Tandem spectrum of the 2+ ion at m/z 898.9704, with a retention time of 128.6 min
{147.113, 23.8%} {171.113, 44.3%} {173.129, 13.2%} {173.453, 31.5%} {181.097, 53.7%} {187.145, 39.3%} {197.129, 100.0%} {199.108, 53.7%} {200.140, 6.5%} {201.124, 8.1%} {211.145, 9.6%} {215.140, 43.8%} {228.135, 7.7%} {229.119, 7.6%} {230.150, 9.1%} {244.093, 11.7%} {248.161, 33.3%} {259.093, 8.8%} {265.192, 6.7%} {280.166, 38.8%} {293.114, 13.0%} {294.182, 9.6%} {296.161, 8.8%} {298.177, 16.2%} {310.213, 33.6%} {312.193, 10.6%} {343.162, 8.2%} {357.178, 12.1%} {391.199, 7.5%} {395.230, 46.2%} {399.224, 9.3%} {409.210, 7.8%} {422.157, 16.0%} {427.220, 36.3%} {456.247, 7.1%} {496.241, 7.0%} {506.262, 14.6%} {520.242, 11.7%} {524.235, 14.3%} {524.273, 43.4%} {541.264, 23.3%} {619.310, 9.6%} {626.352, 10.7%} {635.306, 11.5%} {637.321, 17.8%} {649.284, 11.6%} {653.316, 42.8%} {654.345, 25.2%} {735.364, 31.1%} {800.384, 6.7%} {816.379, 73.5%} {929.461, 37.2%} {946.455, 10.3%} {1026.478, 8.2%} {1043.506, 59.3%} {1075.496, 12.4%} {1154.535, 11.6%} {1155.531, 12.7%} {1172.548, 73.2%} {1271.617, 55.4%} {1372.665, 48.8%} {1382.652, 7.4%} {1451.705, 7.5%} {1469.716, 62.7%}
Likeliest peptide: LTLPTVENLYEEFTK (prob. 99%)
Elemental formula: C83H129N17O27 | Calculated monoisotopic mass: 1795.9244 Da | Bond coverage: 13 of 14 | Precursor neutral mass: 1795.926 Da | Stretches of unproven order: L1-T2
Interpreted peaks:
y1 +K: 147.113
y2 +T: 248.161
y3 +F: 395.230
y4 +E: 524.273
y5 +E: 653.316
y6 +Y: 816.379
y7 +L: 929.461
y8 +N: 1043.506
y9 +E: 1172.548
y10 +V: 1271.617
y11 +T: 1372.665
y12 +P: 1469.716
y12 2+: 735.364
b2 +LT: 215.140
y2-H2O: 230.150
y4-H2O: 506.262
y5-H2O: 635.306
y8-NH3: 1026.478
y9-H2O: 1154.535
y9-NH3: 1155.531
y12-H2O: 1451.705
b2-H2O: 197.129
b3-H2O: 310.213
a2: 187.145
PT-CO internal: 171.113
TV-CO internal: 173.129
PT-H2O internal: 181.097
PT internal: 199.108
NL-CO internal: 200.140
TV internal: 201.124
LP internal: 211.145
NL internal: 228.135
VE internal: 229.119
EN internal: 244.093
EE internal: 259.093
PTV-H2O internal: 280.166
YE internal: 293.114
TLP-H2O internal: 294.182
PTV internal: 298.177
TLP internal: 312.193
VEN internal: 343.162
ENL internal: 357.178
NLY internal: 391.199
YEE internal: 422.157
PTVE internal: 427.220
VENL internal: 456.247
ENLY internal: 520.242
PTVEN internal: 541.264
PTVENL internal: 654.345

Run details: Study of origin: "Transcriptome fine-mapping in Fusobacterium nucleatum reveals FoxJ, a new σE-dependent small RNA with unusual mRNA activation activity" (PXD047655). Material from Fusobacterium nucleatum subsp. nucleatum ATCC 23726 was analysed. Experimental condition: strain: ATCC 23726; material: cells; genome: NZ_CP028109.1. Protease for the digest: trypsin. Acquisition details: instrument Orbitrap Fusion, fragmentation HCD.